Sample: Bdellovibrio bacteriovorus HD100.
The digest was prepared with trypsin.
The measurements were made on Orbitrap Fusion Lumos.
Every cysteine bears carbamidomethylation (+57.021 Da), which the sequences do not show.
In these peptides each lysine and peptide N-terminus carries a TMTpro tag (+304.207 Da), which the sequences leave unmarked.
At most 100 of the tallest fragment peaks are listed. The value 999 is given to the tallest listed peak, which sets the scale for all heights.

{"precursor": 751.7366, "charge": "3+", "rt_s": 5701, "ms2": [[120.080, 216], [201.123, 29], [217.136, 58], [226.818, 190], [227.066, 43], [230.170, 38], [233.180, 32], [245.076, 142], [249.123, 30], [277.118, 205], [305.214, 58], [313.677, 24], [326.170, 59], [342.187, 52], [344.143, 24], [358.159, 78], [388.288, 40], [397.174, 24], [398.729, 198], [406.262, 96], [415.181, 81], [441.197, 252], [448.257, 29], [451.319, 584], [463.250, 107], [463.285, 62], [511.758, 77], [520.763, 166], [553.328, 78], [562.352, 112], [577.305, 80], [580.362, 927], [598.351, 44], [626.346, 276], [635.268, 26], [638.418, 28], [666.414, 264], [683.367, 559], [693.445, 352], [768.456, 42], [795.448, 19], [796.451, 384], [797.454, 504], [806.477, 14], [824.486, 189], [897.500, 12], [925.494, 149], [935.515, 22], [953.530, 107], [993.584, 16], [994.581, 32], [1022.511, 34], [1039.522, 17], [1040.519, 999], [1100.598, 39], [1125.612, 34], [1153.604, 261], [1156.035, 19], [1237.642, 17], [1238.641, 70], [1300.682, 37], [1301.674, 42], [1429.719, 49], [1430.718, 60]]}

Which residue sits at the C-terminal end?
K, that is, lysine.

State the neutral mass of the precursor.
(m/z − 1.00728) × 3 = 2252.188 Da.

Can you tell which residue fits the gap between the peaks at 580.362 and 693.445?
A difference of 113.083 is observed; it matches leucine or isoleucine (L/I), residue mass 113.084.

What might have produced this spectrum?
TGYGLEDLFEMIEK
Probability: 99%

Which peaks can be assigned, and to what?
m/z 451.319: y1
m/z 580.362: y2
m/z 693.445: y3
m/z 824.486: y4
m/z 953.530: y5
m/z 1100.598: y6
m/z 406.262: b1
m/z 463.285: b2
m/z 626.346: b3
m/z 683.367: b4
m/z 796.451: b5
m/z 925.494: b6
m/z 1040.519: b7
m/z 1153.604: b8
m/z 1300.682: b9
m/z 1429.719: b10
m/z 562.352: y2-H2O
m/z 806.477: y4-H2O
m/z 935.515: y5-H2O
m/z 1022.511: b7-H2O
m/z 598.351: a3
m/z 768.456: a5
m/z 897.500: a6
m/z 1125.612: a8
m/z 227.066: internal ED-H2O
m/z 245.076: internal ED
m/z 249.123: internal FE-CO
m/z 277.118: internal FE
m/z 358.159: internal LED
m/z 415.181: internal GLED
m/z 120.080: imm. F
m/z 305.214: whole tag
m/z 1430.718: b10 13C

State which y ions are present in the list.
y1, y2, y3, y4, y5 and y6.